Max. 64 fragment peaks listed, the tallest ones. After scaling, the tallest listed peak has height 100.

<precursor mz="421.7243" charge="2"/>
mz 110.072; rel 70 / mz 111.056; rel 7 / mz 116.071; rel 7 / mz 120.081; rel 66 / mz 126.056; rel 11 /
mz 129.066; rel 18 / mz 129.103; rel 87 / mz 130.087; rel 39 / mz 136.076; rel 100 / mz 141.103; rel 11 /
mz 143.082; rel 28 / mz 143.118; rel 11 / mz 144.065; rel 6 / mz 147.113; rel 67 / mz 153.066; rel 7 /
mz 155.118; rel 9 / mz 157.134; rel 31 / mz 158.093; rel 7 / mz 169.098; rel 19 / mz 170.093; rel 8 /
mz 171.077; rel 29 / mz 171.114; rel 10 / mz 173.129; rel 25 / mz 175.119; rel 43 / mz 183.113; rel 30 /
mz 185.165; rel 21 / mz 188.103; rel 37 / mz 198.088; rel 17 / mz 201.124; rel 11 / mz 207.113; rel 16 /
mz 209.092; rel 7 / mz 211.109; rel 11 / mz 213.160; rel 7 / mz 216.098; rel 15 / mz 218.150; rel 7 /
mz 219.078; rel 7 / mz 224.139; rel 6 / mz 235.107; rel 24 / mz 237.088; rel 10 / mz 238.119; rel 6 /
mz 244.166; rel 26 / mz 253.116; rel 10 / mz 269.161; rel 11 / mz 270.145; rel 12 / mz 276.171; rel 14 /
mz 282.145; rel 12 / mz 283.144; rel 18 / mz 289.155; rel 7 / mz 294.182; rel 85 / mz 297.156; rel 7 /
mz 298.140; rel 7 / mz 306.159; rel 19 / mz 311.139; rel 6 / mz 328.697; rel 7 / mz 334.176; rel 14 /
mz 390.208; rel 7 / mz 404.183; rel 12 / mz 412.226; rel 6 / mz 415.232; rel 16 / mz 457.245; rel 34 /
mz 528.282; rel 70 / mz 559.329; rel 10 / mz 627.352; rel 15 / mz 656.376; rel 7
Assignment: NTVAYFK
How sure: firm
Other candidates: n/a
Chemical formula: C40H59N9O11
Error: +0.8 ppm
Matched intensity: 60%
Bonds covered: 5 of 6
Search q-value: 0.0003
Protein match: Chaperone dnaK (NCU00692, Q7SHW2)
Residues: 74-80
Organism: Neurospora crassa
Neutral mass: 841.434 Da
Assigned peaks:
F immonium 120.081
y1-H2O 129.103
y1-NH3 130.087
Y immonium 136.076
internal-VA-CO 143.118
y1 147.113
internal-VA 171.114
internal-TV-CO 173.129
internal-TV-H2O 183.113
a2 188.103
b2-H2O 198.088
internal-TV 201.124
internal-AY-CO 207.113
b2 216.098
internal-AY 235.107
y2-H2O 276.171
internal-YF-CO 283.144
y2 294.182
b3-H2O 297.156
b3-NH3 298.140
internal-YF 311.139
internal-VAY 334.176
y3 457.245
y4 528.282
y5 627.352

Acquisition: Sample species: Neurospora crassa. Proteolytic enzyme: trypsin. MS used: Q Exactive.